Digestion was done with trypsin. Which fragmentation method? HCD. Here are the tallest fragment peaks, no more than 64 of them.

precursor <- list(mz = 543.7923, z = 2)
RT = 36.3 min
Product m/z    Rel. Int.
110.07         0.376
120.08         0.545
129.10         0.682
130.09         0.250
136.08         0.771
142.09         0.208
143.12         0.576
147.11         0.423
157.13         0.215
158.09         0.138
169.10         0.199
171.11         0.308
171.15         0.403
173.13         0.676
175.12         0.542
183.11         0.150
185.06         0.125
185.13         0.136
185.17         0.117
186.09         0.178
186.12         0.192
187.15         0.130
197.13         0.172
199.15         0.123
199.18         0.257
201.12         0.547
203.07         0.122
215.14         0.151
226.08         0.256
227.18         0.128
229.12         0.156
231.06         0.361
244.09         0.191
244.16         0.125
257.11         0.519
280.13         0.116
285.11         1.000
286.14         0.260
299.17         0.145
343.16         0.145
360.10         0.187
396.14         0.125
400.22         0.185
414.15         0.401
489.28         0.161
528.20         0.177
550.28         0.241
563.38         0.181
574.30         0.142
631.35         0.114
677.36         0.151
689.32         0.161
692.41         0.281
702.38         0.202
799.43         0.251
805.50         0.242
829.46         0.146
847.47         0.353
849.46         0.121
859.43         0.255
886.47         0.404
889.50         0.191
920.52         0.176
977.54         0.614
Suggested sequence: TVSPADDILR
Confidence: 0.70
Close rivals: TVSPADDLLR (confidence 0.30)
Matched peaks, assuming the first: y1 +R (175.12) | y5 (631.35) | y6 +A (702.38) | y7 +P (799.43) | y7^2 (400.22) | y8 +S (886.47) | b2 +TV (201.12) | y1-NH3 (158.09) | b2-H2O (183.11) | a2 (173.13)